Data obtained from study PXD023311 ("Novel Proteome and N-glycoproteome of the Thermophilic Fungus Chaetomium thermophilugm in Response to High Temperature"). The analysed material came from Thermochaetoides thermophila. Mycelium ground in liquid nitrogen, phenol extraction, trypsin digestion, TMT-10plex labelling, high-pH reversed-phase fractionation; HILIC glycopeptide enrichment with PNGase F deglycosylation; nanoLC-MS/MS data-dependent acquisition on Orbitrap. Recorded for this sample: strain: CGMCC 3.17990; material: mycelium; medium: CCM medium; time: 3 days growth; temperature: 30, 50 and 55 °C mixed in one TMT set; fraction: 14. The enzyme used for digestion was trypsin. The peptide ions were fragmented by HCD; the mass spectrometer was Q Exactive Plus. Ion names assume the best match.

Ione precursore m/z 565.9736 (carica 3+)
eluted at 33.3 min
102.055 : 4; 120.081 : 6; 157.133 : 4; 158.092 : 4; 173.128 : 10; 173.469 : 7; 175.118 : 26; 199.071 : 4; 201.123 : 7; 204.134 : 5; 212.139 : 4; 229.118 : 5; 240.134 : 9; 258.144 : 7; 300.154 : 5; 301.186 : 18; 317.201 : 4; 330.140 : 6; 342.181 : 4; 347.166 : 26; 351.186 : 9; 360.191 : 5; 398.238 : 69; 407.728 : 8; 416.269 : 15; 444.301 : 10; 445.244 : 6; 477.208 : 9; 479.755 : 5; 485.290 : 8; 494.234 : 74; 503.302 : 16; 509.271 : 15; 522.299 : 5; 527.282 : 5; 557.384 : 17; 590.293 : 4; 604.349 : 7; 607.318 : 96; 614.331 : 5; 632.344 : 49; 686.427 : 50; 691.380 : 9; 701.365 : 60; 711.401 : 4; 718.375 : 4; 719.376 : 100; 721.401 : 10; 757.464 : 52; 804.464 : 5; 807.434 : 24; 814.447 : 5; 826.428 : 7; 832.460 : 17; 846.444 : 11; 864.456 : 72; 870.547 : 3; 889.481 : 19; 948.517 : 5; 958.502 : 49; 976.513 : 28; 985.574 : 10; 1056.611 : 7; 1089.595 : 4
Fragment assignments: {"175.118": "y1 +R", "347.166": "y3 +GD", "494.234": "y4 +F", "607.318": "y5 +L", "807.434": "y7 +SI", "864.456": "y8 +G", "317.201": "b1 +(+229.16)-S", "416.269": "b2 +V", "503.302": "b3 +S", "632.344": "b4 +E", "719.376": "b5 +S", "832.460": "b6 +L", "889.481": "b7 +G", "976.513": "b8 +S", "1089.595": "b9 +I", "158.092": "y1-NH3", "330.140": "y3-NH3", "477.208": "y4-NH3", "590.293": "y5-NH3", "846.444": "y8-H2O", "485.290": "b3-H2O", "614.331": "b4-H2O", "701.365": "b5-H2O", "814.447": "b6-H2O", "958.502": "b8-H2O", "604.349": "a4", "691.380": "a5", "804.464": "a6", "948.517": "a8", "173.128": "internal SL-CO", "201.123": "internal SL", "240.134": "internal SLG-H2O", "258.144": "internal SLG", "102.055": "immonium E", "120.081": "immonium F"}
Peptide: (+229.16)-SVSESLGSILFGDR
Match confidence: 0.99
Other candidates: n/a
Molecular formula: C71[13C]4H123N18[15N]O25 | Calculated monoisotopic mass: 1694.9042 Da | Explained intensity: 69% | Backbone bonds with an ion: 12 of 13 | From protein: Transmembrane 9 superfamily member (CTHT_0037530, G0S7Z3) | Residues: 83-96 | Neutral mass: 1694.899 Da | Residues whose order the peaks leave open: G12-D13